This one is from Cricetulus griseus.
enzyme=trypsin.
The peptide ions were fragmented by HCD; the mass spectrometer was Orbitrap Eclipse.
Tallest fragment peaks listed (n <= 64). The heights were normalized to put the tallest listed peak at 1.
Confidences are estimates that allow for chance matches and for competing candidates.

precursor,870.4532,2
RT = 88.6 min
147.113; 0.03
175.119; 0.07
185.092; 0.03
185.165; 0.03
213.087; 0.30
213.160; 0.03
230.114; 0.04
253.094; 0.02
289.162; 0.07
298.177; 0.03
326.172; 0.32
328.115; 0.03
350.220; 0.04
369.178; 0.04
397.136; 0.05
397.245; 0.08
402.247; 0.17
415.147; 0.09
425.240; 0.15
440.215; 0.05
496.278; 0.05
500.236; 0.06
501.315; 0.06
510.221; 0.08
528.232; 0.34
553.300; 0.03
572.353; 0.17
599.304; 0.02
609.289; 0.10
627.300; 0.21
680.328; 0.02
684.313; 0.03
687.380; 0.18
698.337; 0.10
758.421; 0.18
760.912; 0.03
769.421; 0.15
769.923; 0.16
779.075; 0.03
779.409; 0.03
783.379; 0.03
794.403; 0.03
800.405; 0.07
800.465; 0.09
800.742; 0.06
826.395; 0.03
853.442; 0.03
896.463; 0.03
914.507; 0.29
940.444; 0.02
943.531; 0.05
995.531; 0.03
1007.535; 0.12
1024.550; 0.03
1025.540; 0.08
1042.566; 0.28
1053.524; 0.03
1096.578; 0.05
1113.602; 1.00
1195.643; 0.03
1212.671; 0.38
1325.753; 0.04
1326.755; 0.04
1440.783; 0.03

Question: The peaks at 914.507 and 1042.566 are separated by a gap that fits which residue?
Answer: The match is glutamine (Q): gap 128.059, residue mass 128.059.

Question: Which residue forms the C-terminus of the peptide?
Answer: R, arginine.

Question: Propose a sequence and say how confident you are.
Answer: SDPDLVAQNIDAVLNR (almost certain)

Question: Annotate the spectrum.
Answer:
| m/z | ion |
|---|---|
| 175.119 | y1+ |
| 185.092 | internal DP-CO |
| 213.087 | internal DP |
| 289.162 | y2+ |
| 326.172 | internal PDL |
| 328.115 | internal DPD |
| 397.136 | b4-H2O+ |
| 402.247 | y3+ |
| 415.147 | b4+ |
| 425.240 | internal PDLV |
| 496.278 | internal PDLVA |
| 500.236 | a5+ |
| 501.315 | y4+ |
| 510.221 | b5-H2O+ |
| 528.232 | b5+ |
| 572.353 | y5+ |
| 599.304 | a6+ |
| 609.289 | b6-H2O+ |
| 627.300 | b6+ |
| 680.328 | b7-H2O+ |
| 687.380 | y6+ |
| 698.337 | b7+ |
| 760.912 | y14-NH3++ |
| 769.421 | y14++ |
| 769.923 | y14++ 13C |
| 800.465 | y7+ |
| 826.395 | b8+ |
| 914.507 | y8+ |
| 940.444 | b9+ |
| 1024.550 | y9-H2O+ |
| 1025.540 | y9-NH3+ |
| 1042.566 | y9+ |
| 1053.524 | b10+ |
| 1096.578 | y10-NH3+ |
| 1113.602 | y10+ |
| 1195.643 | y11-NH3+ |
| 1212.671 | y11+ |
| 1325.753 | y12+ |
| 1326.755 | y12+ 13C |
| 1440.783 | y13+ |
Likely also present: VIHDNFGIVEGLM(ox)TTVHAITATQK (3+, m/z 871.13): y1+ 147.113, b2+ 213.160, b3+ 350.220, b7+ 783.379, b8+ 896.463, b9+ 995.531